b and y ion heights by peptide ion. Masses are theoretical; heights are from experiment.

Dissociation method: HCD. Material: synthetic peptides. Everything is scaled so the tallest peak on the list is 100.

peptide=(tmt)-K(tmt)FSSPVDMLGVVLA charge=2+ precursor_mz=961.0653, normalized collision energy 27
203.139   2 = y2
302.207   1 = y3
610.358   16 = b7++
675.878   10 = b8++
732.420   23 = b9++
760.931   58 = b10++
810.465   100 = b11++
859.999   93 = b12++
908.561   2 = b4
916.541   25 = b13++
1219.709   2 = b7
1350.749   1 = b8
1463.833   1 = b9

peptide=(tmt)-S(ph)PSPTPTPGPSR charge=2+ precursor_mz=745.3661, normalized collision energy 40
175.119   26 = y1
262.151   2 = y2
356.193   16 = y7++
359.204   8 = y3
397.169   77 = b1
416.225   6 = y4
513.278   51 = y5
614.326   4 = y6
711.378   40 = y7
779.354   3 = b5
812.426   5 = y8
909.479   46 = y9
996.511   17 = y10
1093.564   100 = y11

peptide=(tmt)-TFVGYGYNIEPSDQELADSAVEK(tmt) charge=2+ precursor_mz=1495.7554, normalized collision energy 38
331.218   60 = b1
376.276   84 = y1
478.286   100 = b2
505.318   62 = y2
577.355   83 = b3
604.387   38 = y3
634.376   74 = b4
675.424   22 = y4
762.456   99 = y5
797.440   46 = b5
854.461   45 = b6
877.483   34 = y6
948.520   30 = y7
1017.524   28 = b7
1061.604   18 = y8
1131.567   56 = b8
1190.647   7 = y9
1244.651   23 = b9
1318.705   11 = y10
1373.694   29 = b10
1520.764   3 = y12
1617.817   15 = y13
1672.806   2 = b13

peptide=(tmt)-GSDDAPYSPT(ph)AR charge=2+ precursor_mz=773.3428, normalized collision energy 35
175.119   81 = y1
246.156   54 = y2
287.192   17 = b1
374.224   20 = b2
489.251   38 = b3
604.278   100 = b4
675.315   35 = b5
935.431   13 = b7
942.408   7 = y8
1022.463   34 = b8

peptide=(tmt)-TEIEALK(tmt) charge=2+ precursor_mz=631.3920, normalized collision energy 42
331.218   47 = b1
376.276   79 = y1
460.260   100 = b2
489.360   41 = y2
560.397   72 = y3
573.345   52 = b3
689.440   46 = y4
702.387   98 = b4
773.424   70 = b5
802.524   26 = y5
886.508   24 = b6

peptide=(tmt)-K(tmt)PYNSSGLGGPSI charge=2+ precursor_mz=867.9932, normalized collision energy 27
219.134   4 = y2
316.187   48 = y3
373.208   14 = y4
430.230   16 = y5
543.314   7 = y6
568.329   5 = b6++
587.428   53 = b1
596.840   17 = b7++
600.335   8 = y7
653.382   57 = b8++
681.893   60 = b9++
687.367   3 = y8
710.403   100 = b10++
758.930   9 = b11++
774.399   3 = y9
802.446   70 = b12++
847.544   5 = b3
888.442   1 = y10
961.587   7 = b4
1048.619   5 = b5
1135.651   9 = b6
1148.558   18 = y12
1192.673   8 = b7
1305.757   17 = b8
1362.778   9 = b9
1419.800   15 = b10

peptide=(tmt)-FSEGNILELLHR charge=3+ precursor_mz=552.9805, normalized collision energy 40
156.593   2 = y2++
175.119   38 = y1
213.135   1 = y3++
312.178   16 = y2
377.239   16 = b1
425.262   18 = y3
464.271   16 = b2
538.346   30 = y4
593.313   26 = b3
650.335   41 = b4
667.389   48 = y5
764.378   100 = b5
780.473   30 = y6
877.462   14 = b6
893.557   2 = y7
990.546   1 = b7
1119.588   1 = b8

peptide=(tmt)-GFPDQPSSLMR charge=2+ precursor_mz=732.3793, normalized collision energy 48
175.119   79 = y1
287.192   100 = b1
306.159   15 = y2
419.243   6 = y3
434.260   92 = b2
506.276   11 = y4
531.313   4 = b3
593.308   4 = y5
646.340   88 = b4
690.360   18 = y6
774.398   34 = b5
818.419   30 = y7
1030.499   5 = y9

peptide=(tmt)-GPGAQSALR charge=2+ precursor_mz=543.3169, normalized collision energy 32
175.119   100 = y1
287.192   43 = b1
400.225   10 = y8++
441.266   5 = b3
446.272   5 = y4
512.303   33 = b4
574.331   10 = y5
640.362   24 = b5
645.368   5 = y6
702.389   10 = y7
727.394   29 = b6
798.431   86 = b7
799.442   90 = y8
911.515   57 = b8

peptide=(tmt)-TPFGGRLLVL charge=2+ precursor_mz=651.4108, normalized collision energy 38
132.102   2 = y1
231.170   12 = y2
331.218   94 = b1
423.245   26 = b6++
479.787   8 = b7++
486.305   4 = y9++
536.329   21 = b8++
575.339   12 = b3
585.863   25 = b9++
613.440   1 = y5
632.361   6 = b4
670.461   1 = y6
689.382   3 = b5
727.482   8 = y7
874.551   8 = y8
971.604   100 = y9
1071.651   1 = b8

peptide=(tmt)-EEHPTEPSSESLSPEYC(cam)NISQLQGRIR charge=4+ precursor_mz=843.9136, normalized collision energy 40
175.119   22 = y1
288.203   4 = y2
313.161   14 = b3++
359.213   19 = b1
361.687   2 = b4++
412.211   7 = b5++
476.732   7 = b6++
479.283   2 = y8++
488.255   62 = b2
501.326   2 = y4
525.259   1 = b7++
568.775   1 = b8++
592.847   1 = y10++
625.314   100 = b3
629.384   3 = y5
672.862   4 = y11++
676.812   2 = b10++
720.328   2 = b11++
722.367   3 = b4
742.468   1 = y6
754.394   15 = y12++
818.915   3 = y13++
867.441   22 = y14++
870.527   2 = y7
910.957   15 = y15++
952.457   13 = b6
957.559   5 = y8
967.499   8 = y16++
1011.015   11 = y17++
1075.537   4 = y18++
1119.053   6 = y19++
1162.569   9 = y20++
1211.095   13 = y21++
1275.616   2 = y22++
1344.716   2 = y11

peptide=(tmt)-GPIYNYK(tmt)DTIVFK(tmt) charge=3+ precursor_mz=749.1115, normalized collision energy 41
287.192   80 = b1
376.276   90 = y1
384.244   17 = b2
497.328   52 = b3
523.344   100 = y2
622.413   72 = y3
647.882   18 = b7++
654.918   5 = y7++
660.392   39 = b4
705.395   78 = b8++
735.497   20 = y4
755.919   42 = b9++
774.435   39 = b5
793.471   10 = y9++
812.461   26 = b10++
836.544   40 = y5
861.995   14 = b11++
875.003   9 = y10++
937.498   16 = b6
951.571   17 = y6
980.071   8 = y12++
1409.783   4 = b8

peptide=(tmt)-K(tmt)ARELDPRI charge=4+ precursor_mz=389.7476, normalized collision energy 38
288.203   2 = y2
294.218   5 = b1++
315.208   12 = b4+++
329.736   6 = b2++
352.903   6 = b5+++
385.256   78 = y3
391.245   100 = b6+++
407.787   1 = b3++
423.596   2 = b7+++
472.308   8 = b4++
500.283   3 = y4
528.850   3 = b5++
586.364   3 = b6++

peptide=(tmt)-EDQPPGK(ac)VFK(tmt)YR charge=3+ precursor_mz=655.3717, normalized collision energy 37
175.119   30 = y1
338.182   6 = y2
348.224   2 = y3++
359.213   19 = b1
421.758   5 = y4++
471.292   3 = y5++
474.240   100 = b2
512.269   2 = b7++
556.345   2 = y6++
584.856   2 = y7++
602.298   65 = b3
633.382   26 = y8++
681.908   41 = y9++
695.440   3 = y3
699.351   5 = b4
745.938   7 = y10++
803.451   3 = y11++
813.966   3 = b10++
842.509   7 = y4
853.425   5 = b6
895.498   6 = b11++
941.577   5 = y5
1023.531   4 = b7
1122.599   2 = b8
1168.704   3 = y7
1265.757   11 = y8
1362.810   5 = y9